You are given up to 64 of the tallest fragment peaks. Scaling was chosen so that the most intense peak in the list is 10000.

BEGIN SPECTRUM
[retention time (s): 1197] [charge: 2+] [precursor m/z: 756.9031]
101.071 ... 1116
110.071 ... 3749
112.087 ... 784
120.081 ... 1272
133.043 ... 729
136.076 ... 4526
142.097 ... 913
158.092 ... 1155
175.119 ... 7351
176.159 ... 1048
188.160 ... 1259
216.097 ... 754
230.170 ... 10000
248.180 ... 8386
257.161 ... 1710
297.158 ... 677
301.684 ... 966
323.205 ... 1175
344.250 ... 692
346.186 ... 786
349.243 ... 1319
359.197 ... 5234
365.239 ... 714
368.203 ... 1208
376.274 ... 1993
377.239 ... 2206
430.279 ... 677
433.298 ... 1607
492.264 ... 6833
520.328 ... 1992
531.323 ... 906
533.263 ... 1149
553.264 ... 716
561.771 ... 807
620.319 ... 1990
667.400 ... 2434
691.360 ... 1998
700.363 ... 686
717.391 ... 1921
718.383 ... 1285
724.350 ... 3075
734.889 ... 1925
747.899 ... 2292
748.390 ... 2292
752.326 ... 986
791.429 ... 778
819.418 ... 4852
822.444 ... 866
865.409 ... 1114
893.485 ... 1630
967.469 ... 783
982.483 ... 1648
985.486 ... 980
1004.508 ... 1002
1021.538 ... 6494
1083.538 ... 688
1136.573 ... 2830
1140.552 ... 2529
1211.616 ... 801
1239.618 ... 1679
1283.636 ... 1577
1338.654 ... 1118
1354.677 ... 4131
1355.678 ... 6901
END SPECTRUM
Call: (+229.16)-FDQAQYTGVVR (almost certain, 99%)
Mods: a TMT 6/10/11-plex tag on the N-terminus
Elemental formula: C65[13C]4H106N17[15N]O20
Precursor error: -1.2 ppm
Intensity explained: 52%
Backbone bonds with an ion: 10 of 10
Protein: Cadherin-17 (CDH17, A0A8V0YEJ3)
Residues: 125-135
Protein's organism: Gallus gallus
Measured neutral mass: 1511.792 Da
Ion assignments: 101.071 imm(Q), 112.087 imm(R-NH3), 120.081 imm(F), 136.076 imm(Y), 158.092 y1-NH3, 175.119 y1, 230.170 intact tag, 257.161 y2-NH3, 349.243 a1, 377.239 b1, 430.279 y4, 492.264 b2, 531.323 y5, 620.319 b3, 691.360 b4, 747.899 prec-H2O²⁺, 748.390 prec-NH3²⁺, 819.418 b5, 822.444 y7, 893.485 y8, 982.483 b6, 1004.508 y9-NH3, 1021.538 y9, 1083.538 b7, 1136.573 y10, 1140.552 b8, 1239.618 b9

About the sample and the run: The material is from Gallus gallus. Proteolysis was carried out with trypsin. Fragment spectra were generated by HCD and measured on Q Exactive Plus.